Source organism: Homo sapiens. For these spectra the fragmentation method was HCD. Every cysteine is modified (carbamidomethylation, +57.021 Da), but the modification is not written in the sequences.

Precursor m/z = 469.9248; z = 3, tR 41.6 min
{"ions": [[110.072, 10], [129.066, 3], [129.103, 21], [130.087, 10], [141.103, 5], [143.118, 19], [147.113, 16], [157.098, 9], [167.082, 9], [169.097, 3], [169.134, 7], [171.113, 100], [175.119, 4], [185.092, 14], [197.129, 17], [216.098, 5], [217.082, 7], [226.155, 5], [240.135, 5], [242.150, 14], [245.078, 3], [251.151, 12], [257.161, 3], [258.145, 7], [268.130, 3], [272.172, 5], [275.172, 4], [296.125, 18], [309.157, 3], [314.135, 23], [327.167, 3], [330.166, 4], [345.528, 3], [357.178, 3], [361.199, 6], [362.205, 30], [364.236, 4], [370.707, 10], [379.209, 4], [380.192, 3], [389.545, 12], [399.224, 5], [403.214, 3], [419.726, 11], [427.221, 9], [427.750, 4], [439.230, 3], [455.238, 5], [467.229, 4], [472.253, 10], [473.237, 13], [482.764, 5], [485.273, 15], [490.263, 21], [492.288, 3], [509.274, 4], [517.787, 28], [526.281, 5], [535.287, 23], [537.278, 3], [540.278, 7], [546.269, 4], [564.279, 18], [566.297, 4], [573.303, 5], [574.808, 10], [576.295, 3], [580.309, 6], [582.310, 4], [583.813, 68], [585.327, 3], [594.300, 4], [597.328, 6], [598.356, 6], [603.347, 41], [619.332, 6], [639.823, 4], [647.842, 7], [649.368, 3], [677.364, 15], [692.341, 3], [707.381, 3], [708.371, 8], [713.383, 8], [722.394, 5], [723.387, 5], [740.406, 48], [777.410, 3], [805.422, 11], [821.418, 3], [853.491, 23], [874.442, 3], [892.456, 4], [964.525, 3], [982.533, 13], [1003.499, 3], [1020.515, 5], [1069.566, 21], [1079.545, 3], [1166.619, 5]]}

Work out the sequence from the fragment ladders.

With a charge of 3+, the precursor at m/z 469.9248 amounts to 1406.753 Da as a neutral molecule.

From a start of water plus a proton (19.018), the y ions read from the C-terminal end:
y1 147.113: +128.095 = K
y2 275.172: +128.059 = Q
y3 362.205: +87.033 = S
y4 490.263: +128.058 = Q
y5 603.347: +113.084 = L/I
y6 740.406: +137.059 = H
y7 853.491: +113.085 = L/I
y8 982.533: +129.042 = E
y9 1069.566: +87.033 = S
y10 1166.619: +97.053 = P
From the end of the y ladder to the whole peptide (MH+): 241.14 = possibly L/I + Q (order not shown)

b ladder as read from the N-terminus, with a proton (1.007) as the base:
b2 171.113: +170.106 = possibly A + V, or G + L/I (order not shown)
b3 242.150: +71.037 = A
b 805.422: +563.272 = a gap that this step does not resolve

Partial sequence: [170.106]APSELHLQSQK. L stands for leucine or isoleucine, which have the same mass.

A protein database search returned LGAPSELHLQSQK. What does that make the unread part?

170.106 Da is LG, whose residues add up to 170.106.
The peptide's calculated mass is 1406.752 Da.

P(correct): 99%
Peak assignments: 171.113 (b2); 583.813 (y10 2+); 740.406 (y6); 603.347 (y5); 362.205 (y3); 853.491 (y7); 535.287 (y9 2+); 314.135 (int(PSE)); 129.103 (y1-H2O); 490.263 (y4); 1069.566 (y9); 143.118 (a2); 296.125 (int(PSE-H2O)); 564.279 (int(PSELH)); 147.113 (y1); 677.364 (int(PSELHL)); 242.150 (b3); 185.092 (int(PS)); 473.237 (y4-NH3); 982.533 (y8); 389.545 (y10 3+); 251.151 (int(LH)); 805.422 (b8); 130.087 (y1-NH3); 472.253 (y4-H2O); 370.707 (y6 2+); 110.072 (immonium H); 574.808 (y10-H2O 2+); 157.098 (int(PS-CO)); 427.221 (int(PSEL)); 167.082 (int(PS-H2O)); 258.145 (y2-NH3); 647.842 (y12 2+); 217.082 (int(SE)); 619.332 (y11 2+); 1166.619 (y10); 526.281 (y9-H2O 2+); 141.103 (int(AP-CO)); 216.098 (int(QS)); 723.387 (y6-NH3); 482.764 (y8-H2O 2+); 722.394 (y6-H2O); 379.209 (int(HLQ)); 364.236 (int(LHL)); 275.172 (y2); 467.229 (int(SELH)); 330.166 (int(SEL)); 257.161 (y2-H2O); 403.214 (b8 2+); 169.097 (int(AP)); 964.525 (y8-H2O); 380.192 (int(ELH)); 129.066 (int(GA))